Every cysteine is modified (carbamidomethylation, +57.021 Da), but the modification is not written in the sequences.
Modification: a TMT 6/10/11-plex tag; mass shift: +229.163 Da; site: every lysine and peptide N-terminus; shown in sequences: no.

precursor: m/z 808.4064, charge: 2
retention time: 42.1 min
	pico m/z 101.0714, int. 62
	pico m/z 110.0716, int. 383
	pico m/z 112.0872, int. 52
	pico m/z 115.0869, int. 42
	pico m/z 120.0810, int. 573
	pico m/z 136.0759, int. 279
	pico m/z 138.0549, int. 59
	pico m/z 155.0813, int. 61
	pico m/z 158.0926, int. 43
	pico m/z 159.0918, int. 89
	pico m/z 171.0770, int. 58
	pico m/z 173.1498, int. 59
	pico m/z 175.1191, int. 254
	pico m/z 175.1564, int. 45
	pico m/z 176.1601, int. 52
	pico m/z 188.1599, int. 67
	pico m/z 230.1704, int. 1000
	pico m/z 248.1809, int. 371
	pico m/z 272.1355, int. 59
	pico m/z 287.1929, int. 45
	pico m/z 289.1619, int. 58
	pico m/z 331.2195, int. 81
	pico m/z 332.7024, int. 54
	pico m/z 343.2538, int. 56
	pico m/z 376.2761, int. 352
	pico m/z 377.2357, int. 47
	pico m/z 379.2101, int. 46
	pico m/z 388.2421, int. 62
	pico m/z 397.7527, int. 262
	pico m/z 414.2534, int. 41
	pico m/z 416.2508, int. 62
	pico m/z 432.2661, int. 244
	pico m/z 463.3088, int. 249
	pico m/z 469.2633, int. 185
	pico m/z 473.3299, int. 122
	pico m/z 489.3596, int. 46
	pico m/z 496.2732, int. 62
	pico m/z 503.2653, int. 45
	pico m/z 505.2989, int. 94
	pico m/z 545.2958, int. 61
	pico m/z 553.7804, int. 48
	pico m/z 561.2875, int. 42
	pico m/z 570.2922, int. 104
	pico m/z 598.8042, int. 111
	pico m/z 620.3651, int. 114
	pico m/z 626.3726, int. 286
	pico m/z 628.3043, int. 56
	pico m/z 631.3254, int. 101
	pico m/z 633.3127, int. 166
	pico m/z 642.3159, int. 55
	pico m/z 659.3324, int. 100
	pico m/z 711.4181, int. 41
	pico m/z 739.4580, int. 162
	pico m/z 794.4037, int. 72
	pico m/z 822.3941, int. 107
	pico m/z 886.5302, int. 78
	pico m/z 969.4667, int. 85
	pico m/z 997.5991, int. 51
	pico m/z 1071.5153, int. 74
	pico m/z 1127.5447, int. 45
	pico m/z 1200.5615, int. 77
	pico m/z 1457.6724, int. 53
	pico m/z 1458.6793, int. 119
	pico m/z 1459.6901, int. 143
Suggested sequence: WENYFASTVNR
Probability correct: 0.99
Lower-ranked matches: n/a
Modified residues: only the fixed ones
Theoretical neutral mass: 1614.7993 Da
Precursor error: -0.7 ppm
Explained intensity: 39%
Bonds covered: 8 of 10
Measured neutral mass: 1614.798 Da
Order not fixed by the main ion series: A6-S7, T8-V9
What each peak is: 112.0872 = Imm-R-NH3; 120.0810 = Imm-F; 136.0759 = Imm-Y; 158.0926 = y1-NH3; 159.0918 = Imm-W; 175.1191 = y1; 230.1704 = intact tag; 272.1355 = y2-NH3; 289.1619 = y2; 416.2508 = b1; 545.2958 = b2; 642.3159 = b3-NH3; 659.3324 = b3; 794.4037 = y7; 822.3941 = b4; 969.4667 = b5; 1071.5153 = y9; 1127.5447 = b7; 1200.5615 = y10

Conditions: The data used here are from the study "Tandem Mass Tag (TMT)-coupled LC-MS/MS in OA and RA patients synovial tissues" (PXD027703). The sample was prepared from Homo sapiens. Recorded for this sample: run type: fraction series; material: synovial tissue; mixed groups: rheumatoid arthritis pools and osteoarthritis pools; extract: high pH reversed-phase peptide fraction. Digestion was done with trypsin. Instrument and fragmentation method: Q Exactive, HCD.